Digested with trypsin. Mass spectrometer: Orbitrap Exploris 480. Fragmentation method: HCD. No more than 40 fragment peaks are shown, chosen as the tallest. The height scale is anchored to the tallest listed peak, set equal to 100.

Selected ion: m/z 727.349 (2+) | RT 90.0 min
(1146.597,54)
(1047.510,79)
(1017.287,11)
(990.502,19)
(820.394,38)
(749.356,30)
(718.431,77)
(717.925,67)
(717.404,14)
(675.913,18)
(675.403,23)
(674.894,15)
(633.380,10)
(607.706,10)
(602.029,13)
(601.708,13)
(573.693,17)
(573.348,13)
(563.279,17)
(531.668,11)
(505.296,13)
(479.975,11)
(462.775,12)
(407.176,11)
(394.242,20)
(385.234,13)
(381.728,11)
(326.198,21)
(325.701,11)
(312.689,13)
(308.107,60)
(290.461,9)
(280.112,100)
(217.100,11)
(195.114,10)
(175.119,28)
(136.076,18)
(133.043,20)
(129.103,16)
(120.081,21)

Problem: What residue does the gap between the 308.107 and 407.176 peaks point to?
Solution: The residue matching the gap of 99.069 is valine (V), residue mass 99.068.

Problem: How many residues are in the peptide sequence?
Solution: A total of 13 residues.

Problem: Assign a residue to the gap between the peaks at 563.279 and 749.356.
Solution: The gap comes to 186.077. The residue that fits is tryptophan (W), residue mass 186.079.

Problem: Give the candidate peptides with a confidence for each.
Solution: C[+57.0215]FVGGLAWATTDR (99%)

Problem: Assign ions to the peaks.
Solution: 120.081: Imm-F | 133.043: a(1)+ | 175.119: y(1)+ | 280.112: a(2)+ | 308.107: b(2)+ | 407.176: b(3)+ | 563.279: y(5)+ | 749.356: y(6)+ | 820.394: y(7)+ | 990.502: y(9)+ | 1047.510: y(10)+ | 1146.597: y(11)+